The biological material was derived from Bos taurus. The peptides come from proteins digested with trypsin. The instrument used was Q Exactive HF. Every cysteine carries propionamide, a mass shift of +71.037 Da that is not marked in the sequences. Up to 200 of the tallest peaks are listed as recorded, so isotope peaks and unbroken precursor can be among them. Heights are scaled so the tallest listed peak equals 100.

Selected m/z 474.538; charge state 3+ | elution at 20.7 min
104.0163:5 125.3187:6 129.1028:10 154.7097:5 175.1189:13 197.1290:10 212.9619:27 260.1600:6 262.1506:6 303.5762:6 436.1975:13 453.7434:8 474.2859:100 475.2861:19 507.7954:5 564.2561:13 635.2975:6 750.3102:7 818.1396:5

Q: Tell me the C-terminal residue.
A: Residue: arginine (R).

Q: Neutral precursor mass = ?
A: 1420.592 Da = 3 × (m/z − 1.00728).

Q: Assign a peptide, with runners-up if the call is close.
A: ELDDAQDAQCSR (0.99)

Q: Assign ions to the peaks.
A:
m/z 175.1189: y1+
m/z 262.1506: y2+
m/z 436.1975: y3+
m/z 564.2561: y4+
m/z 635.2975: y5+